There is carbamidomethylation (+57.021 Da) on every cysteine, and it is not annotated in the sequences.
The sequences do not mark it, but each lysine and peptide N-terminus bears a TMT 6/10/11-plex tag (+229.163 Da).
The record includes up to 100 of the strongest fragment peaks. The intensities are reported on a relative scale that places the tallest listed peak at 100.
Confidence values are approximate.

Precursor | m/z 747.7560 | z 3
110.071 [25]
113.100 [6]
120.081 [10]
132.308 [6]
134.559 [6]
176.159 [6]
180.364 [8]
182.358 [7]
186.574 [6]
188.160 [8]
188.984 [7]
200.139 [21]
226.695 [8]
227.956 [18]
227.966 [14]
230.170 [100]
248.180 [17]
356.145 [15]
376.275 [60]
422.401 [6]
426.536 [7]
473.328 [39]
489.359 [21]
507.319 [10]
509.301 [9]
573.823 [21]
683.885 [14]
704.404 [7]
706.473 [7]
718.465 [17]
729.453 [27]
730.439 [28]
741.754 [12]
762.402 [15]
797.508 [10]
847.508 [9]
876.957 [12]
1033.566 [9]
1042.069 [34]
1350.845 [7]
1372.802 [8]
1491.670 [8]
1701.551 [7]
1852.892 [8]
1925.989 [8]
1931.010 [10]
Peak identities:
Imm-F	120.081
tag ion	230.170
y1	376.275
y2	489.359
b5++	509.301
b6++	573.823
y4	718.465
p-H2O+++	741.754
b9++	762.402
y5	847.508
b11++	876.957
Proposed peptide: ATQ[Deamidated]KEETFETQIK (prob. 0.95)
Chemical formula: C91[13C]12H168N19[15N]3O32 | Mass error: -2.1 ppm | Observed mass: 2240.246 Da | Stretches of unproven order: A1-E5, T7-F8, T10-Q11

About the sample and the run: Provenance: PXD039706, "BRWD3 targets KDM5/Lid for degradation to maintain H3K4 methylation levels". Species: Drosophila melanogaster. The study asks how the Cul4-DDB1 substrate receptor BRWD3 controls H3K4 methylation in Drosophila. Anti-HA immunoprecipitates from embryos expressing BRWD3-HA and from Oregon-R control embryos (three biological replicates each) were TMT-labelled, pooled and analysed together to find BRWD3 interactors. Conditions of this sample: material: embryos; time: 18-24 h after egg laying; extract: anti-HA immunoprecipitation; mixed conditions: BRWD3-HA IP and Oregon-R control IP, 3 replicates each. The protease used was trypsin. Mass spectrometer: Orbitrap Fusion. Fragmentation method: HCD.